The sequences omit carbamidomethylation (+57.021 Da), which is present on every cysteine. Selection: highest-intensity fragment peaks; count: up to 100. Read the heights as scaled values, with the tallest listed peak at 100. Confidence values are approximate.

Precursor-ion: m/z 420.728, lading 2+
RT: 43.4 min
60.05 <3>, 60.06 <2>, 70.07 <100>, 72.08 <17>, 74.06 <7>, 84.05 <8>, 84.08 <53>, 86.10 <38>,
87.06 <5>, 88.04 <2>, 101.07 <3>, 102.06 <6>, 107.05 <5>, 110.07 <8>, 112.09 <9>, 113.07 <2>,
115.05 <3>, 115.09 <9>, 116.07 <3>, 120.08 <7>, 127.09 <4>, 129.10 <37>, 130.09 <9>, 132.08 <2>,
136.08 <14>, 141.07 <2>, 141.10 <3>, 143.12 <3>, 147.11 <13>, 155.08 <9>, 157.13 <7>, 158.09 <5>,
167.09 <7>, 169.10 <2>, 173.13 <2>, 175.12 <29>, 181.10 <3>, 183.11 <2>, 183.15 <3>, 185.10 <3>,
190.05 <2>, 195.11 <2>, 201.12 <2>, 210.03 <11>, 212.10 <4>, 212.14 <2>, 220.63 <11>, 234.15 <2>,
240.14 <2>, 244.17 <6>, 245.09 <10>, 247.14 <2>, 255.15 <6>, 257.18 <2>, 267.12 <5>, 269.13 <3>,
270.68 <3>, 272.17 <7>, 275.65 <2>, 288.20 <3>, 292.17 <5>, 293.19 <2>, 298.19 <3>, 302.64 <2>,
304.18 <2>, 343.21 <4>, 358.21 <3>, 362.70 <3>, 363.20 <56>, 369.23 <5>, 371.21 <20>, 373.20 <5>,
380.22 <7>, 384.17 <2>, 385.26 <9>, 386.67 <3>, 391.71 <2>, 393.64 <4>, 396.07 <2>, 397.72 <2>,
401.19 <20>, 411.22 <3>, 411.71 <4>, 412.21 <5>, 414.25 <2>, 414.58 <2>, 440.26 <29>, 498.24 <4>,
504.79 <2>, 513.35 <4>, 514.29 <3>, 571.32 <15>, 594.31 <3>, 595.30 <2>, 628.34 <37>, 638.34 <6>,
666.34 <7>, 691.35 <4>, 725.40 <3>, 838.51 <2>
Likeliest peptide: FD(-h2o)RPPAR
Match confidence: 60%
Also possible: none in contention
Observed mass: 839.441 Da
Annotation: P immonium = 70.07; R-NH3 immonium = 112.09; F immonium = 120.08; y_1-NH3 = 158.09; y_1 = 175.12; y_4^2 = 220.63; b_2 = 245.09; y_3 = 343.21; a_3 = 373.20; b_3-NH3 = 384.17; b_3 = 401.19; prec-NH3^2 = 412.21; y_4 = 440.26; b_4 = 498.24; b_5 = 595.30; a_6 = 638.34; b_6 = 666.34

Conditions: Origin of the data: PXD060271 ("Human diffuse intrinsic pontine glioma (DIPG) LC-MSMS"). Sample origin: Homo sapiens. The sample: material: cells; extract: anti-Flag immunoprecipitation. The protease here was trypsin. The peptide ions were fragmented by HCD; the mass spectrometer was Q Exactive HF.